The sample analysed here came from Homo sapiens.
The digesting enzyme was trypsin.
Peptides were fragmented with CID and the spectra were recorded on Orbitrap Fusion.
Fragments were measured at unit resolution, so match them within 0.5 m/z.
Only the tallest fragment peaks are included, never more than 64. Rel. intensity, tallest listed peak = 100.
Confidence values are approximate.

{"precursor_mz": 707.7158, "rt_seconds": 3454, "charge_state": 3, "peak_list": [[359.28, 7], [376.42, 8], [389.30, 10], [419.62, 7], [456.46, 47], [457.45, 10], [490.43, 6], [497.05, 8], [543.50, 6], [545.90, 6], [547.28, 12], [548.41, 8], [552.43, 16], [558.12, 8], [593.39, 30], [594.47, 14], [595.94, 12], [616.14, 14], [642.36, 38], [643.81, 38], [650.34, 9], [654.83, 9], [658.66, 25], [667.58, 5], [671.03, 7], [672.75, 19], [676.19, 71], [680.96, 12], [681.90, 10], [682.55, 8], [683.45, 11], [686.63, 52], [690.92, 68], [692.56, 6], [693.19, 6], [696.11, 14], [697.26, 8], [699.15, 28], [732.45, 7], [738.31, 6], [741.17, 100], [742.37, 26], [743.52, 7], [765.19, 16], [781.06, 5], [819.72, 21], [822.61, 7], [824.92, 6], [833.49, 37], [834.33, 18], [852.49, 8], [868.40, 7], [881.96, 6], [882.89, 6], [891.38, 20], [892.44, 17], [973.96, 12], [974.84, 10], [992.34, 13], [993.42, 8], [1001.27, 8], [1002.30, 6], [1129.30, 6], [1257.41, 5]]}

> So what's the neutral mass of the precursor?
The m/z less the proton mass (1.00728), all multiplied by 3, is 2120.126 Da.

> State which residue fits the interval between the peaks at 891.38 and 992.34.
The gap equals 100.96 and corresponds to threonine (T), which has a residue mass of 101.05.

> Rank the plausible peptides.
[+229.1629]-EPADVPYQTGQLHPAIR [very strong]

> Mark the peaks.
y4 or b2 = 456.46, y9^2 = 497.05, y5 = 593.39, y5 isotope = 594.47, b9^2 = 616.14, b4 or y11^2 = 642.36, y12^2 = 690.92, b5 = 741.17, b12^2 = 765.19, y15^2 or b13^2 = 833.49, y8 = 891.38, b16^2 = 973.96, y9 = 992.34, y9 isotope = 993.42, b7 = 1001.27, b7 isotope = 1002.30

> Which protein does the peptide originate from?
Receptor-type tyrosine-protein phosphatase mu (PTPRM, P28827), residues 865 to 881.